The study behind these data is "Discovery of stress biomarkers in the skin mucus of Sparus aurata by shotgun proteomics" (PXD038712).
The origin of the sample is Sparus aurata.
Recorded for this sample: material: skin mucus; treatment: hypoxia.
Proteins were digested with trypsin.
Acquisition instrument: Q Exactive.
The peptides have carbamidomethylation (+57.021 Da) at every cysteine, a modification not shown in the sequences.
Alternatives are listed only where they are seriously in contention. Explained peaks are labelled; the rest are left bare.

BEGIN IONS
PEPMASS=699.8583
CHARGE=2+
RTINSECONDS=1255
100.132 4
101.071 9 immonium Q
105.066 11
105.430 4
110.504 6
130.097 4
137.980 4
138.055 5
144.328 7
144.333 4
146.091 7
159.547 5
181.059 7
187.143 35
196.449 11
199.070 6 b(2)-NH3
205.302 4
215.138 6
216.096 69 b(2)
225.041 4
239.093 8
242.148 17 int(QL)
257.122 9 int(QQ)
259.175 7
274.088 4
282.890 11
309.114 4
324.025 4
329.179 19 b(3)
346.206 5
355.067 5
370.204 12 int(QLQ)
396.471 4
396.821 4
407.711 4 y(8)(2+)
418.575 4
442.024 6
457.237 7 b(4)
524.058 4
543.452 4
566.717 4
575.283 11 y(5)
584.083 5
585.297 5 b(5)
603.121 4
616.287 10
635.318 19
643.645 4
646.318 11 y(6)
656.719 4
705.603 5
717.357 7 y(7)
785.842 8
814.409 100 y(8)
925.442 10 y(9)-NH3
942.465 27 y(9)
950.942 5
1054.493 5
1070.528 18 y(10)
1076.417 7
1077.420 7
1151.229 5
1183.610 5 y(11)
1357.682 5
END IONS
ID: SQLQQPAAGSQQR 0.99
Elemental formula: C56H95N21O21
Monoisotopic mass: 1397.7011 Da
Precursor error: +0.6 ppm
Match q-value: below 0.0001
Protein: Zinc finger CCCH domain-containing protein 14 (zc3h14, A0A671V9Q2)
Protein positions: 431-443
Species: Sparus aurata
Residues whose order the peaks leave open: S1-Q2, G9-R13